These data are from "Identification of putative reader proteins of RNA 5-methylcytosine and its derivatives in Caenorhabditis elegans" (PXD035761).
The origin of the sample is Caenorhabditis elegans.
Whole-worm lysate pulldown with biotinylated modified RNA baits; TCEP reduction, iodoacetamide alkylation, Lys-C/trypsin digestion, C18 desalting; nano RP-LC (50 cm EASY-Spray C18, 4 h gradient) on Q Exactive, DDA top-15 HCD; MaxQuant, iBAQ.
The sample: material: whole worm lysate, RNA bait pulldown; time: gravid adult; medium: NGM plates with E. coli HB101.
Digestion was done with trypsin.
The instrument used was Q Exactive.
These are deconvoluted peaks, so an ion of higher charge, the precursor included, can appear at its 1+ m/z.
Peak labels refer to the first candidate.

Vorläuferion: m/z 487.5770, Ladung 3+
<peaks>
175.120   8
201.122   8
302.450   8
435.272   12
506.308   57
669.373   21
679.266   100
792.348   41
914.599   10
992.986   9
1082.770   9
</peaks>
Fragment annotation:
- b5, 679.266
- y4, 506.308
- b6, 792.348
- y5, 669.373
- y3, 435.272
- y1, 175.120
Possible peptides:
  DRYEDLYALFR, 99%
Mods: none
Matched intensity: 84%
Backbone bonds with an ion: 5 of 10
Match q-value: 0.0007
Protein: C3H1-type domain-containing protein (CELE_Y53G8AR.9, Q9N3F7)
Organism: Caenorhabditis elegans
Observed mass: 1459.709 Da
Order taken from the database: D1-D5, L9-F10